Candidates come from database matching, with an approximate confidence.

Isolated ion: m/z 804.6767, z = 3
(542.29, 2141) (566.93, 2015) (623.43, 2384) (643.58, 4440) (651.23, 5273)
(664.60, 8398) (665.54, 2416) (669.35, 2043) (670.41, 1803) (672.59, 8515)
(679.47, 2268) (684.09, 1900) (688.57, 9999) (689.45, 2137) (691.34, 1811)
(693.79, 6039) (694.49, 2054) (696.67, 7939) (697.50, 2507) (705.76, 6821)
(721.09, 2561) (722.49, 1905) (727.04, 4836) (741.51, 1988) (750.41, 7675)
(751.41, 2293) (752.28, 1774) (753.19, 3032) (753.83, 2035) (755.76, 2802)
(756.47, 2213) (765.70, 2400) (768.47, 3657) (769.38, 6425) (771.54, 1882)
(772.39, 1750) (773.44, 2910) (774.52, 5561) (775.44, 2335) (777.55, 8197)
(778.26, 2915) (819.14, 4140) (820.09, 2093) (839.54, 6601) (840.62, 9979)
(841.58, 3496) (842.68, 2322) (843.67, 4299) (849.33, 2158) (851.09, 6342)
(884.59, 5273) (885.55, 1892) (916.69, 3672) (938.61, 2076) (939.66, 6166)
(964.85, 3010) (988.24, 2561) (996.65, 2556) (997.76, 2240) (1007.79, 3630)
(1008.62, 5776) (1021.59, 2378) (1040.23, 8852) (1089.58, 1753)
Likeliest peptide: FSVSC(cam)MHGDMPQAERDEIM(ox)R
Assignment confidence: 50%
Could also be: FSVSC(cam)MHGDM(ox)PQAERDEIMR - 35%; FSVSC(cam)M(ox)HGDMPQAERDEIMR - 10%
The doubt is over which residue is modified.
Protein: Probable eukaryotic initiation factor 4A (TCDM_08391, V5ASE8) | Residues: 286-305 | Taxon: Trypanosoma cruzi
Peak identities for the first candidate: 1040.23 (y17²⁺) | 696.67 (y11²⁺) | 851.09 (y14²⁺) | 693.79 (y17³⁺) | 916.69 (y15²⁺) | 996.65 (y16²⁺) | 1021.59 (b9) | 679.47 (y5) | 849.33 (b7) | 753.83 (y12²⁺) | 1089.58 (y18²⁺)

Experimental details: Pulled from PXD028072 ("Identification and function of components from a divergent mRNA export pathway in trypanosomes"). Biological source: Trypanosoma cruzi Dm28c. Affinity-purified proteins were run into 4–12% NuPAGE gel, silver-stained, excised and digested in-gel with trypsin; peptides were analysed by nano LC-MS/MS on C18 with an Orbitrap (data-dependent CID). Experimental condition: strain: Dm28c; treatment: pull-down bait TceIF4AIII. The proteins were cleaved with trypsin. The instrument in this experiment was LTQ Orbitrap XL ETD. Fragments were measured at unit resolution, so match them within 0.5 m/z.